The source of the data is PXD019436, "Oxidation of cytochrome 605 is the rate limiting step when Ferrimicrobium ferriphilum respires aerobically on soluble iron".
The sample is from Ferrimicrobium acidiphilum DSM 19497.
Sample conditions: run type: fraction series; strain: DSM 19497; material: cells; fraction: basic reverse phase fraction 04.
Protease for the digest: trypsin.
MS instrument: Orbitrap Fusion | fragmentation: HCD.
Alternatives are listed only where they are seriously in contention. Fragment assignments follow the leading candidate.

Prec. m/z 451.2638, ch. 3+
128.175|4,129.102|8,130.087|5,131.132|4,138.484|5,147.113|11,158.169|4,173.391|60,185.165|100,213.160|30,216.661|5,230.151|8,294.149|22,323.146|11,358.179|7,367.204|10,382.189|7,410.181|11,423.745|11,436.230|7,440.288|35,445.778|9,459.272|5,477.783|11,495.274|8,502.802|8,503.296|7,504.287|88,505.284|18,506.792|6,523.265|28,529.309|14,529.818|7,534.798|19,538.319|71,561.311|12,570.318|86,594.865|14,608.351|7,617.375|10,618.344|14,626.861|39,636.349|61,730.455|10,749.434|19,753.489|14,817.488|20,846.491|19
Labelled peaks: 147.113 = y1, 294.149 = y2, 504.287 = y4, 617.375 = y5, 730.455 = y6, 817.488 = y7, 477.783 = y8(2+), 534.798 = y10(2+), 570.318 = y11(2+), 626.861 = y12(2+), 213.160 = b2, 529.818 = b11(2+), 129.102 = y1-18, 130.087 = y1-17, 230.151 = y2-64, 440.288 = y4-64, 753.489 = y7-64, 445.778 = y8-64(2+), 502.802 = y10-64(2+), 538.319 = y11-64(2+), 561.311 = y11-18(2+), 594.865 = y12-64(2+), 618.344 = y12-17(2+), 185.165 = a2, 323.146 = internal-AGGH, 358.179 = internal-PLM[+15.9949]
First choice: VLAGGHSLIPLM[+15.9949]K
Chance of being right: 99%
Other contenders: nothing close
Modifications: oxidation on M12
Molecular formula: C61H106N16O16S
Mass error: +0.2 ppm
Share of listed intensity explained: 68%
Protein match: Carbon monoxide dehydrogenase medium chain (cutM1, A0A0D8FX23)
Protein positions: 29-41
Taxon: Ferrimicrobium acidiphilum
Precursor neutral mass: 1350.770 Da
Order not shown by the fragments: P10-L11